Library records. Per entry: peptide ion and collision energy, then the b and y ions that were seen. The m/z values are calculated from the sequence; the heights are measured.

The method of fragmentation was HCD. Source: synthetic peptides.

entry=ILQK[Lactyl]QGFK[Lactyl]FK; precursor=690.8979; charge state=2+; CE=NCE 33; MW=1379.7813
698.387   1.000 [y5]
227.175   0.970 [b2]
294.181   0.737 [y2]
147.113   0.550 [y1]
494.297   0.547 [y3]
1026.562   0.527 [y7]
826.446   0.414 [y6]
355.234   0.254 [b3]
641.366   0.175 [y4]
1154.620   0.158 [y8]
617.845   0.125 [b9²⁺]
555.350   0.119 [b4]
$$$$

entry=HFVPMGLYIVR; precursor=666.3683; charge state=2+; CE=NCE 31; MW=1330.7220
948.534   1.000 [y8]
285.135   0.838 [b2]
175.119   0.507 [y1]
384.203   0.395 [b3]
1047.602   0.391 [y9]
1194.670   0.133 [y10]
720.440   0.055 [y6]
387.271   0.046 [y3]
945.465   0.037 [b8]
851.481   0.030 [y7]
274.187   0.019 [y2]
474.770   0.017 [y8²⁺]
782.402   0.014 [b7]
579.312   0.008 [b10²⁺]
550.335   0.005 [y4]
481.256   0.004 [b4]
1157.618   0.004 [b10]
$$$$

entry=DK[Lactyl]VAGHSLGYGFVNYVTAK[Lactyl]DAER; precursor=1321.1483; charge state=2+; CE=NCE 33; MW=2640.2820
316.150   1.000 [b2]
680.336   0.915 [b6]
862.427   0.906 [y7]
375.199   0.819 [y3]
1541.759   0.805 [y13]
1761.844   0.746 [y15]
767.368   0.700 [b7]
1238.601   0.613 [y10]
175.119   0.590 [y1]
1961.960   0.466 [y17]
961.495   0.431 [y8]
761.379   0.368 [y6]
1124.558   0.354 [y9]
1337.670   0.340 [y11]
1874.928   0.329 [y16]
415.219   0.312 [b3]
1704.823   0.305 [y14]
490.226   0.296 [y4]
937.474   0.286 [b9]
1050.013   0.222 [y18²⁺]
1304.627   0.216 [b12]
690.342   0.210 [y5]
880.452   0.205 [b8]
1100.537   0.191 [b10]
1484.738   0.171 [y12]
543.277   0.164 [b5]
1403.695   0.113 [b13]
1263.635   0.111 [y22²⁺]
304.162   0.093 [y2]
1157.559   0.067 [b11]
1114.043   0.065 [y20²⁺]
486.256   0.060 [b4]
$$$$

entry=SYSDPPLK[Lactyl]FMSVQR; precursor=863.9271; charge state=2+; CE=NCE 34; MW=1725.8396
637.850   1.000 [y10²⁺]
1274.693   0.729 [y10]
1177.640   0.552 [y9]
767.387   0.363 [y6]
967.503   0.257 [y7]
589.324   0.219 [y9²⁺]
251.103   0.195 [b2]
175.119   0.134 [y1]
620.318   0.134 [y5]
1080.587   0.133 [y8]
489.278   0.121 [y4]
303.178   0.055 [y2]
1476.752   0.049 [y12]
960.467   0.035 [b8]
1389.719   0.031 [y11]
338.135   0.031 [b3]
402.246   0.028 [y3]
453.162   0.024 [b4]
760.351   0.023 [b7]
484.255   0.016 [y7²⁺]
540.797   0.015 [y8²⁺]
550.214   0.014 [b5]
1107.536   0.008 [b9]
647.267   0.007 [b6]
1325.608   0.006 [b11]
$$$$

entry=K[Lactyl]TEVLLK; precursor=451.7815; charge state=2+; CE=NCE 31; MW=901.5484
147.113   1.000 [y1]
702.440   0.748 [y6]
601.392   0.461 [y5]
260.197   0.409 [y2]
530.282   0.353 [b4]
302.171   0.340 [b2]
431.214   0.234 [b3]
643.366   0.216 [b5]
472.349   0.202 [y4]
373.281   0.147 [y3]
756.450   0.038 [b6]
322.187   0.037 [b5²⁺]
$$$$

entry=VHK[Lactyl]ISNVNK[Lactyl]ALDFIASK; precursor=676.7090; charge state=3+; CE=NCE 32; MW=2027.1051
864.483   1.000 [y8]
793.445   0.981 [y7]
437.251   0.646 [b3]
582.822   0.567 [b9²⁺]
680.361   0.551 [y6]
305.182   0.518 [y3]
237.135   0.457 [b2]
751.410   0.455 [b6]
850.478   0.441 [b7]
550.335   0.420 [b4]
565.334   0.411 [y5]
234.145   0.372 [y2]
964.521   0.324 [b8]
1064.599   0.214 [y9]
147.113   0.190 [y1]
418.266   0.179 [y4]
1178.642   0.149 [y10]
637.367   0.111 [b5]
425.743   0.070 [b7²⁺]
532.803   0.068 [y9²⁺]
618.341   0.063 [b10²⁺]
1164.637   0.052 [b9]
397.226   0.051 [y7²⁺]
1235.674   0.049 [b10]
283.171   0.038 [y5²⁺]
319.187   0.038 [b5²⁺]
589.824   0.030 [y10²⁺]
805.930   0.026 [b13²⁺]
732.396   0.024 [b12²⁺]
432.745   0.017 [y8²⁺]
482.764   0.010 [b8²⁺]
1463.785   0.009 [b12]
1277.710   0.008 [y11]
696.380   0.005 [y12²⁺]
1391.753   0.005 [y12]
275.671   0.004 [b4²⁺]
896.496   0.002 [y15²⁺]
897.991   0.002 [b15²⁺]
674.883   0.001 [b11²⁺]
965.026   0.001 [y16²⁺]
$$$$

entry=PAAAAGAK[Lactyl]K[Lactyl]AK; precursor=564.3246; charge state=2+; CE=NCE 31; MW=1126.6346
169.097   1.000 [b2]
240.134   0.846 [b3]
311.171   0.491 [b4]
746.441   0.229 [y6]
817.478   0.213 [y7]
959.552   0.156 [y9]
418.266   0.146 [y3]
147.113   0.141 [y1]
382.208   0.123 [b5]
888.515   0.097 [y8]
218.150   0.088 [y2]
710.383   0.042 [b8]
1030.589   0.041 [y10]
409.243   0.024 [y7²⁺]
510.267   0.018 [b7]
439.230   0.015 [b6]
444.761   0.008 [y8²⁺]
910.499   0.004 [b9]
355.695   0.004 [b8²⁺]
$$$$

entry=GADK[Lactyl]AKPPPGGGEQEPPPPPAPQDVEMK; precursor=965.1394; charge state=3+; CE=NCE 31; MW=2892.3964
653.329   1.000 [y12²⁺]
701.855   0.936 [y13²⁺]
1491.707   0.673 [b15]
604.803   0.632 [y11²⁺]
1208.598   0.501 [y11]
556.276   0.463 [y10²⁺]
1305.651   0.428 [y12]
1111.545   0.392 [y10]
147.113   0.358 [y1]
515.246   0.320 [b5]
278.153   0.213 [y2]
1402.703   0.196 [y13]
643.341   0.170 [b6]
843.410   0.152 [b17²⁺]
1077.512   0.143 [y21²⁺]
846.403   0.139 [y7]
1014.492   0.136 [y9]
837.446   0.130 [b8]
1234.606   0.102 [b13]
766.377   0.076 [y14²⁺]
1362.665   0.070 [b14]
617.807   0.064 [b13²⁺]
129.066   0.057 [b2]
444.209   0.053 [b4]
507.750   0.049 [y9²⁺]
407.196   0.048 [y3]
917.440   0.047 [y8]
746.357   0.043 [b15²⁺]
934.499   0.038 [b9]
423.705   0.038 [y7²⁺]
681.836   0.032 [b14²⁺]
375.179   0.029 [y6²⁺]
621.291   0.029 [y5]
1308.632   0.024 [b26²⁺]
794.884   0.023 [b16²⁺]
749.350   0.018 [y6]
244.093   0.018 [b3]
1126.039   0.018 [y22²⁺]
506.264   0.013 [y4]
740.394   0.013 [b7]
553.285   0.009 [b12²⁺]
$$$$

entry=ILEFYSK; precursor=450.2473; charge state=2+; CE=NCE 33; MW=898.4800
234.145   1.000 [y2]
673.319   0.881 [y5]
397.208   0.724 [y3]
786.403   0.683 [y6]
544.277   0.494 [y4]
147.113   0.358 [y1]
227.175   0.260 [b2]
$$$$

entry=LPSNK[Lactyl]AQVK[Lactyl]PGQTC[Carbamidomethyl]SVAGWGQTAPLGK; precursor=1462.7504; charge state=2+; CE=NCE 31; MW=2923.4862
414.271   1.000 [y4]
1110.615   0.652 [b9]
910.499   0.407 [b8]
771.436   0.343 [y8]
612.335   0.307 [b5]
811.431   0.292 [b7]
1085.574   0.279 [y11]
485.308   0.259 [y5]
1014.537   0.241 [y10]
683.372   0.239 [b6]
586.356   0.164 [y6]
204.134   0.118 [y2]
957.515   0.090 [y9]
714.414   0.066 [y7]
211.144   0.064 [b2]
1967.985   0.055 [b18]
412.219   0.052 [b4]
317.218   0.040 [y3]
1207.668   0.029 [b10]
1184.642   0.027 [y12]
147.113   0.026 [y1]
1008.004   0.022 [y19²⁺]
1717.833   0.020 [y17]
1392.748   0.019 [b12]
1653.827   0.010 [b14]
1257.145   0.006 [y23²⁺]
1271.674   0.004 [y13]
1493.796   0.003 [b13]
1264.690   0.003 [b11]
$$$$

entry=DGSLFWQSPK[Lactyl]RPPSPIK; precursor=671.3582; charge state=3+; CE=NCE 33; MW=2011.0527
147.113   1.000 [y1]
260.197   0.686 [y2]
1091.657   0.501 [y9]
260.088   0.409 [b3]
820.451   0.393 [y13²⁺]
1178.689   0.389 [y10]
920.509   0.323 [y15²⁺]
589.848   0.304 [y10²⁺]
746.917   0.280 [y12²⁺]
876.993   0.242 [y14²⁺]
638.387   0.210 [y6]
546.332   0.203 [y9²⁺]
173.056   0.100 [b2]
357.250   0.091 [y3]
$$$$

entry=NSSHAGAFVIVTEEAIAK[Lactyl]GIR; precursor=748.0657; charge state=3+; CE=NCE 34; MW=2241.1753
871.406   1.000 [b9]
616.378   0.670 [y5]
984.490   0.603 [b10]
1159.632   0.533 [y10]
729.462   0.521 [y6]
929.541   0.458 [y8]
345.224   0.456 [y3]
772.337   0.455 [b8]
800.499   0.417 [y7]
175.119   0.390 [y1]
1058.584   0.354 [y9]
545.341   0.341 [y4]
1083.558   0.220 [b11]
625.269   0.187 [b7]
1258.700   0.159 [y11]
492.749   0.131 [b10²⁺]
436.206   0.119 [b9²⁺]
288.203   0.111 [y2]
497.210   0.109 [b5]
542.283   0.065 [b11²⁺]
592.807   0.061 [b12²⁺]
426.173   0.050 [b4]
1184.606   0.043 [b12]
1513.728   0.038 [b15]
554.232   0.036 [b6]
1371.784   0.034 [y12]
721.849   0.034 [b14²⁺]
757.368   0.026 [b15²⁺]
386.672   0.024 [b8²⁺]
657.328   0.023 [b13²⁺]
1313.648   0.019 [b13]
1442.691   0.019 [b14]
1697.849   0.017 [b17]
289.114   0.015 [b3]
1626.812   0.015 [b16]
202.082   0.014 [b2]
365.235   0.010 [y6²⁺]
308.692   0.007 [y5²⁺]
$$$$

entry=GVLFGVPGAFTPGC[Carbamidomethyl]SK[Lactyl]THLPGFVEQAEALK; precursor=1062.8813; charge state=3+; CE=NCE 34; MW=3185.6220
1188.626   1.000 [y11]
147.113   0.366 [y1]
270.181   0.344 [b3]
1464.224   0.301 [b28²⁺]
1071.038   0.244 [y19²⁺]
788.415   0.191 [y7]
474.271   0.183 [b5]
1301.710   0.156 [y12]
531.314   0.146 [y5]
331.234   0.132 [y3]
573.340   0.130 [b6]
260.197   0.118 [y2]
157.097   0.117 [b2]
1091.573   0.103 [y10]
1539.817   0.088 [y14]
659.372   0.080 [y6]
887.483   0.080 [y8]
460.277   0.072 [y4]
1328.665   0.069 [b25²⁺]
$$$$

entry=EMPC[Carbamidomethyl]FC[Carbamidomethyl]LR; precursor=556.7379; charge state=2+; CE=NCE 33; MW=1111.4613
852.385   1.000 [y6]
426.696   0.729 [y6²⁺]
755.333   0.653 [y5]
595.302   0.444 [y4]
175.119   0.151 [y1]
448.234   0.119 [y3]
288.203   0.059 [y2]
261.090   0.046 [b2]
378.170   0.032 [y5²⁺]
492.217   0.013 [y7²⁺]
$$$$